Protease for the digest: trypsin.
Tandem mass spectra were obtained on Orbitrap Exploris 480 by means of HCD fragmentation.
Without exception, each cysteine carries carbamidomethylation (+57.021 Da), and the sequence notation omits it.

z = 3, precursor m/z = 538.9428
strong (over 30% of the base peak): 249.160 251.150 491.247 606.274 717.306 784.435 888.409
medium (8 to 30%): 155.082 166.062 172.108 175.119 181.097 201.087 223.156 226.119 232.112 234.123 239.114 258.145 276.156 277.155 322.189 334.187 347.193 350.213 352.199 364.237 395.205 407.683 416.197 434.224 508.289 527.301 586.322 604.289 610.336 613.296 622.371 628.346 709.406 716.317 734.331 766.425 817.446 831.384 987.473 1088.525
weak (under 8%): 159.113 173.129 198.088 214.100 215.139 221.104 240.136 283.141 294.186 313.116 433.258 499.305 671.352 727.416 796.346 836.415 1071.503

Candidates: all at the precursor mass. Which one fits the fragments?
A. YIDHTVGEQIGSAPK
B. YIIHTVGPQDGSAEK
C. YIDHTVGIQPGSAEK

Result: B, YIIHTVGPQDGSAEK. Tally of matched b and y ions: 1 for A, 17 for B and 5 for C.

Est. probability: 0.99
Ion assignments:
155.08 int GP
201.09 int AE
221.10 int HT-H2O
223.16 int IH-CO
226.12 int PQ
239.11 int HT
249.16 a2
251.15 int IH
258.15 y2-H2O
276.16 y2
277.16 b2
283.14 int GPQ
334.19 int IHT-H2O
347.19 y3
352.20 int IHT
364.24 int IIH
395.21 int HTVG
407.68 y8-NH3^2+
416.20 y8^2+
434.22 y4
491.25 y5
499.31 a4
527.30 b4
604.29 y12-H2O^2+
606.27 y6
610.34 b5-H2O
613.30 y12^2+
628.35 b5
709.41 b6-H2O
716.32 y7-H2O
717.31 y7-NH3
727.42 b6
734.33 y7
766.43 b7-H2O
784.44 b7
831.38 y8
888.41 y9
987.47 y10
1071.50 y11-NH3
1088.53 y11